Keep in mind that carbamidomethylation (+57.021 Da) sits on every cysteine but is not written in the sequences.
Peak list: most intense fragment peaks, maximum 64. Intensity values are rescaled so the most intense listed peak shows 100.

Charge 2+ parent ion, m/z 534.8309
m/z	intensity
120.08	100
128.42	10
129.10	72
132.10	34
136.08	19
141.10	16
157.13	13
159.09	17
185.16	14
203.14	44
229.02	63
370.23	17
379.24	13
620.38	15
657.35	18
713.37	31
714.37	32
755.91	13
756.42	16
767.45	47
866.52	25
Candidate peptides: {"KHILQFVAI": 0.99}
Mods: none; Elemental formula: C52H85N13O11; Calculated monoisotopic mass: 1067.6492 Da; Bond coverage: 5 of 8; Protein match: ADP-ribose pyrophosphatase, mitochondrial (NUDT9, Q9BW91); Residues: 194-202; Organism: Homo sapiens; Residues the ladder does not order: K1-I3, L4-Q5
Annotation: 132.10 is y1, 203.14 is y2, 379.24 is b3, 620.38 is b5, 767.45 is b6, 866.52 is b7, 120.08 is Imm-F

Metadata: Sample from Homo sapiens. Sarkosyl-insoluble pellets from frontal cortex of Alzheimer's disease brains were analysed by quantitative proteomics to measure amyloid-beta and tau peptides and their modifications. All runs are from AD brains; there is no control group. Conditions of this sample: material: frontal cortex; clinical group: Alzheimer's disease. Proteolysis: Lys-N. Setup: Orbitrap Eclipse, HCD.